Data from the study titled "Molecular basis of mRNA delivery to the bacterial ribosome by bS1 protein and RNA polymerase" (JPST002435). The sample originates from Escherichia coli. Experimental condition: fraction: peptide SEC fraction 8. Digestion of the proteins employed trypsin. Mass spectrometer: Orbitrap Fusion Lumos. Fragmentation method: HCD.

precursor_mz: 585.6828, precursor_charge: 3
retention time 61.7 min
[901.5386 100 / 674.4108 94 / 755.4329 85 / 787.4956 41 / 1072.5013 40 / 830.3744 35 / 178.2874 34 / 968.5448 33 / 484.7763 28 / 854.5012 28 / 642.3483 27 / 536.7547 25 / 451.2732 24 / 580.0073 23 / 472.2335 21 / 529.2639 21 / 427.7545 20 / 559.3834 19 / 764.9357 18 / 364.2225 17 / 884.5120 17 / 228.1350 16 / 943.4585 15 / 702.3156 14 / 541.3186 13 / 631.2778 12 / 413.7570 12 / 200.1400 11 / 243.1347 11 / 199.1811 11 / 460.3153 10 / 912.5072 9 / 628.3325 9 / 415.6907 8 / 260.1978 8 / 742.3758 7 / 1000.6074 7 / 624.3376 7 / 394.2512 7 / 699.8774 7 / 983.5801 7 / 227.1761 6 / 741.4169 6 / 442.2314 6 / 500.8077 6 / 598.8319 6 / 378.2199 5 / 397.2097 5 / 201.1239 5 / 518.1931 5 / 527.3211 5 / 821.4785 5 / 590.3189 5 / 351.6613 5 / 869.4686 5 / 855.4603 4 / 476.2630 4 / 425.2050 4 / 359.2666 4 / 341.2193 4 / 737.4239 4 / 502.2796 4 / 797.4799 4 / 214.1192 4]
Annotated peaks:
a2	199.1811
int NI-CO	200.1400
int VT	201.1239
int VN	214.1192
b2	227.1761
int NI	228.1350
y2	260.1978
y3	359.2666
b7++	378.2199
y7++	394.2512
b8++	427.7545
int DIVN	442.2314
y8++	451.2732
y4	460.3153
b9-NH3++	476.2630
b9++	484.7763
y9++	500.8077
b5	527.3211
b10++	541.3186
y5	559.3834
prec-NH3+++	580.0073
b11-NH3++	590.3189
b11++	598.8319
b6-H2O	624.3376
b6	642.3483
y6	674.4108
b7-H2O	737.4239
b7	755.4329
y14++	764.9357
y7	787.4956
y15++	821.4785
b8	854.5012
y8-NH3	884.5120
y8	901.5386
b9	968.5448
y9-NH3	983.5801
y9	1000.6074
Candidates:
1) LLKDGDIVNIDVTVIK 0.99
Mods: none
Elemental formula: C79H139N19O25
Theoretical neutral mass: 1754.0190 Da
Precursor error: +4.3 ppm
Species: Escherichia coli
Precursor neutral mass: 1754.027 Da
Stretches of unproven order: K3-G5, I15-K16